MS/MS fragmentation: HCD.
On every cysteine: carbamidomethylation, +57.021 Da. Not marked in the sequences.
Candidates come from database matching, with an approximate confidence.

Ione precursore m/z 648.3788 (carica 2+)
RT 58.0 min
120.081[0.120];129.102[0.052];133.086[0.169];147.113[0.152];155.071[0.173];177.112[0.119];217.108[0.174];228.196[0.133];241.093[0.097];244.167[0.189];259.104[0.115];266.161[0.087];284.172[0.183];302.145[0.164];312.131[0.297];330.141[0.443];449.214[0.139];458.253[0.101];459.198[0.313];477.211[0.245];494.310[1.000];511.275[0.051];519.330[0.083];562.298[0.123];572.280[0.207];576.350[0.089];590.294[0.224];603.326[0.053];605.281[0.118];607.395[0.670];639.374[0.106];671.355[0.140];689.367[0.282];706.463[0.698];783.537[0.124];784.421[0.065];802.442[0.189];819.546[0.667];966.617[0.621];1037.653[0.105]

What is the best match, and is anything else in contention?
SGGGAFLVLPLHK [99%]

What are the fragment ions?
imm F at 120.081, y1-H2O at 129.102, y1 at 147.113, b4-H2O at 241.093, b4 at 259.104, y2-H2O at 266.161, y2 at 284.172, a5 at 302.145, b5-H2O at 312.131, b5 at 330.141, a6 at 449.214, b6-H2O at 459.198, b6 at 477.211, y4 at 494.310, y9^2+ at 519.330, a7 at 562.298, b7-H2O at 572.280, y11^2+ at 576.350, b7 at 590.294, y5 at 607.395, precursor-H2O^2+ at 639.374, b8-H2O at 671.355, b8 at 689.367, y6 at 706.463, b9 at 802.442, y7 at 819.546, y8 at 966.617, y9 at 1037.653

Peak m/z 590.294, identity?
For m/z 590.294, the assignment is b7: the first 7 residues (SGGGAFL), charge 1+.

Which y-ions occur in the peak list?
y1, y2, y4, y5, y6, y7, y8, y9 and y11.